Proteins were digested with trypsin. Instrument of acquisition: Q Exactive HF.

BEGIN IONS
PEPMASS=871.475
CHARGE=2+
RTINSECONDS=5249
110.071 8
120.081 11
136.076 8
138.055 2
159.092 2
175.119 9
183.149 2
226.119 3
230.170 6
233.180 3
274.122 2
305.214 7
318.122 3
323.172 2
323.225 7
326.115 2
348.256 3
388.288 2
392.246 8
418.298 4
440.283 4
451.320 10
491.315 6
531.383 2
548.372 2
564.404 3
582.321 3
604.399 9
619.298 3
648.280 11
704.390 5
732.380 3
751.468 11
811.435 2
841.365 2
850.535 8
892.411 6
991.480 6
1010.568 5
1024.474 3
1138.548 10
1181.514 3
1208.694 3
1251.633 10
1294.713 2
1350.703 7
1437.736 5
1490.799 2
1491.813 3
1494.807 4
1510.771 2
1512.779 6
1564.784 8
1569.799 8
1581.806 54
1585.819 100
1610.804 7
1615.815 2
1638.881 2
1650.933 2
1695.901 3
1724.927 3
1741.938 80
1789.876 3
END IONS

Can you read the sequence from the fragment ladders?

Precursor record: m/z 871.475 | charge 2+ | neutral mass 1740.935 Da.

The y series is read from the C-terminus and starts from water plus a proton (19.018):
y1 175.119: +156.101 = R
y? 619.298: +444.179 = a gap of unknown composition
y? 732.380: +113.082 = L/I
y? 892.411: +160.031 = C(+57.02)
y? 991.480: +99.069 = V
y? 1138.548: +147.068 = F
y? 1251.633: +113.085 = L/I
y? 1350.703: +99.070 = V
Interval from the last y ion to the full peptide (MH+): 391.24 = S with the terminal +304.21

The b series is read from the N-terminus and starts from a proton (1.007):
b1 392.246: +391.239 = S with the terminal +304.21
b2 491.315: +99.069 = V
b3 604.399: +113.084 = L/I
b4 751.468: +147.069 = F
b5 850.535: +99.067 = V
b6 1010.568: +160.033 = C(+57.02)
b? 1294.713: +284.145 = a gap (could be F + H, or Q + R, in either order)
Final b -> MH+ less water: 429.22 = a gap of unknown composition

Given the precursor mass, the b ion at 1294.713 and the y ion at 619.298 break bonds that are 171.06 apart: a gap (could be G + N, in either order)
Given the precursor mass, the b ion at 1294.713 and the y ion at 175.119 break bonds that are 273.12 apart: a gap (could be C(+57.02) + L/I, or S + W, in either order)

Reading, N- to C-terminus: [TMTpro]-SVLFVC[Carbamidomethyl]L[171.06 Da][273.12 Da]R (unresolved stretches are given as masses). Mass does not tell L from I, so L stands for either.

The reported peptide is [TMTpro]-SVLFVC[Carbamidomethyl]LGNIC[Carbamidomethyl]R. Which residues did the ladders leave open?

- GN: calculated 171.064, observed 171.06
- IC[Carbamidomethyl]: calculated 273.115, observed 273.12
Total: 1740.934 Da calculated, 1740.935 Da from the precursor.

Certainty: 0.99
Fragment annotation:
immonium F: 120.08
y(1): 175.12
intact tag: 305.21
y(2)-NH3: 318.12
b(1): 392.25
b(2): 491.32
b(3): 604.40
y(5): 619.30
y(6): 732.38
b(4): 751.47
b(5): 850.54
y(7): 892.41
y(8): 991.48
b(6): 1010.57
y(9): 1138.55
y(10): 1251.63
b(9): 1294.71
y(11): 1350.70
p: 1741.94